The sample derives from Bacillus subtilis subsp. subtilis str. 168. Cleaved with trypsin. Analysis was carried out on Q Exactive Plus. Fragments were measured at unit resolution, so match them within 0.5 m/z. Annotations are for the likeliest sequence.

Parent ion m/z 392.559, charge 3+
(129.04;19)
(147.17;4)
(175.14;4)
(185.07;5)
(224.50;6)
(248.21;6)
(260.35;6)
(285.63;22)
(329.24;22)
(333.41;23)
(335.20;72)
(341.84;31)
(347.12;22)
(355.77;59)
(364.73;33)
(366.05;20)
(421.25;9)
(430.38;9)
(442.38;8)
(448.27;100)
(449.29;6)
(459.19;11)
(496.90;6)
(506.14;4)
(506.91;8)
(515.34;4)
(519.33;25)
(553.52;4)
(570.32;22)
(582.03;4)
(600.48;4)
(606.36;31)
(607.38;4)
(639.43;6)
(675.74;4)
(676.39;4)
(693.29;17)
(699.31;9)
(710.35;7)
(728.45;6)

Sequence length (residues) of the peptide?
It has 11 residues.

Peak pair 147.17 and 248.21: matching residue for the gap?
Observed difference: 101.04. Matching residue: threonine (T). Residue mass: 101.05.

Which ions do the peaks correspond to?
147.17 → y1 +K
248.21 → y2 +T
335.20 → y3 +S
448.27 → y4 +L
519.33 → y5 +A
260.35 → y5^2
606.36 → y6 +S
442.38 → b4
570.32 → b5 +Q
285.63 → b5^2
329.24 → b6^2 +S
728.45 → b7 +A
364.73 → b7^2
421.25 → b8^2 +L
129.04 → y1-H2O
639.43 → b6-H2O
710.35 → b7-H2O
355.77 → b7-H2O^2
449.29 → y4+i
607.38 → y6+i

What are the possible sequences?
KLAEQSALSTK, 0.99

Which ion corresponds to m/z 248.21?
At m/z 248.21 the ion is y2, which denotes the last 2 residues (TK), charge 1+.

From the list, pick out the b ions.
b4, b5, b6, b7 and b8.

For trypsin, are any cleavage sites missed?
1 left uncut: after K1.